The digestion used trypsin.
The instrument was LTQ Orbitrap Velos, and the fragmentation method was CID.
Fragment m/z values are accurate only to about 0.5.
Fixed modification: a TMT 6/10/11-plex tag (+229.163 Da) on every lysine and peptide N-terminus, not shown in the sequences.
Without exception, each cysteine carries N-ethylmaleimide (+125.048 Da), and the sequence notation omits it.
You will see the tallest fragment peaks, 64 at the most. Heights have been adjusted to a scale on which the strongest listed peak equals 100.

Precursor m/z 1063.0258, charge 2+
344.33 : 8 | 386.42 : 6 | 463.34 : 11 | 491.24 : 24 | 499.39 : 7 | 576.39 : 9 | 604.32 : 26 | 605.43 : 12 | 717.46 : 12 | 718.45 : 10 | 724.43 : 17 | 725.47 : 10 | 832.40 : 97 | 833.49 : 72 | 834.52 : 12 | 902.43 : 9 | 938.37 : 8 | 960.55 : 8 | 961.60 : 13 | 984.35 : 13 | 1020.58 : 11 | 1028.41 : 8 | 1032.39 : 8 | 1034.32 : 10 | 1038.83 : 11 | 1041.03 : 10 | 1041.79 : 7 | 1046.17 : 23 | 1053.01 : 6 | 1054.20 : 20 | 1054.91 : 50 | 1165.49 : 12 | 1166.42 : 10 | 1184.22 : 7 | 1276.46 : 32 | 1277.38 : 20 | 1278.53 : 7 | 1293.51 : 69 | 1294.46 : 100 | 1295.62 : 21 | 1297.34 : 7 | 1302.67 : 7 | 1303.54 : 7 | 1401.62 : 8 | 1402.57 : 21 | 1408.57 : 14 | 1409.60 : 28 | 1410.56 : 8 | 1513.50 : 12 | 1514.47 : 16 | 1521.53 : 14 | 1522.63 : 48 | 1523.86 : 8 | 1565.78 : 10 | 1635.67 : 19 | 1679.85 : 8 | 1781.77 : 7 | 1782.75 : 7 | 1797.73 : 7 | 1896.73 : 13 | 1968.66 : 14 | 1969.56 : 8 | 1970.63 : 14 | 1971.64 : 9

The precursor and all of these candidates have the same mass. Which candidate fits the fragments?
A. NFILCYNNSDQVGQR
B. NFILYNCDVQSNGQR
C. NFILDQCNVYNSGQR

Pick C, NFILDQCNVYNSGQR. b and y ions matched to peaks: 7 for A, 7 for B and 14 for C.

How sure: near certain, 99%
Peaks accounted for: 344.33: b1; 463.34: a2; 491.24: b2; 576.39: a3; 604.32: b3; 605.43: b3 M+1; 717.46: b4; 724.43: y6; 725.47: y6 M+1; 832.40: b5; 960.55: b6; 1054.20: precursor-H2O^2; 1054.91: precursor-NH3^2; 1165.49: y9; 1166.42: y9 M+1; 1276.46: y10-NH3; 1277.38: y10-NH3 M+1; 1293.51: y10; 1302.67: b8; 1303.54: b8 M+1; 1401.62: b9; 1408.57: y11; 1521.53: y12; 1781.77: y14; 1782.75: y14 M+1